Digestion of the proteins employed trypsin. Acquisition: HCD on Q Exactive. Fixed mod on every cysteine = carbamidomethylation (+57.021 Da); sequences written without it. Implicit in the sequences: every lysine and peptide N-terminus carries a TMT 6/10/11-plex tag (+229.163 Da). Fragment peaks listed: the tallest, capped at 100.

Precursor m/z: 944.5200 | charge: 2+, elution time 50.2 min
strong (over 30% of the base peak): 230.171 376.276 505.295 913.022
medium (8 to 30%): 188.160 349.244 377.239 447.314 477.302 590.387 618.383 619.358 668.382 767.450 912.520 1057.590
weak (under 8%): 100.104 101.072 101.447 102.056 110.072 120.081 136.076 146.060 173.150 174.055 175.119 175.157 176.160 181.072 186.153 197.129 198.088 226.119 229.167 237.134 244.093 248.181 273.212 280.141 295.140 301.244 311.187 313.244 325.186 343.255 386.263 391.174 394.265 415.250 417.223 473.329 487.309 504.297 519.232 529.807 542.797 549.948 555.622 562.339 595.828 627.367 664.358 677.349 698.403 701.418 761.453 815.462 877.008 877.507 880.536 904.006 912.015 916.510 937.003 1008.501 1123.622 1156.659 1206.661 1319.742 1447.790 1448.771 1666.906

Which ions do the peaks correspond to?
cleaved tag	230.171
b2	505.295
y1	376.276
precursor-CH4SO²⁺ iso1	913.022
b1	377.239
precursor-CH4SO²⁺	912.520
y3	668.382
a3	590.387
a1	349.244
b3	618.383
y4	767.450
a2	477.302
b7-CH4SO	1057.590
y8-CH4SO	1206.661
b4-CH4SO	701.418
imm. Y	136.076
imm. F	120.081
y5	880.536
b8-CH4SO	1156.659
b5-CH4SO	815.462
y9-CH4SO	1319.742
y7	1123.622
b6	1008.501
b10-CH4SO	1448.771
y2-H2O	487.309
imm. E	102.056
imm. Q	101.072

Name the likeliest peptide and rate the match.
FQIM[Oxidation]NEIVYEK (prob. 0.99)

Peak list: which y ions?
y1, y3, y4, y5 and y7.

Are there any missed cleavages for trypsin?
Zero.

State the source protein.
U5 small nuclear ribonucleoprotein 200 kDa helicase (Snrnp200, Q6P4T2), residues 701 to 711.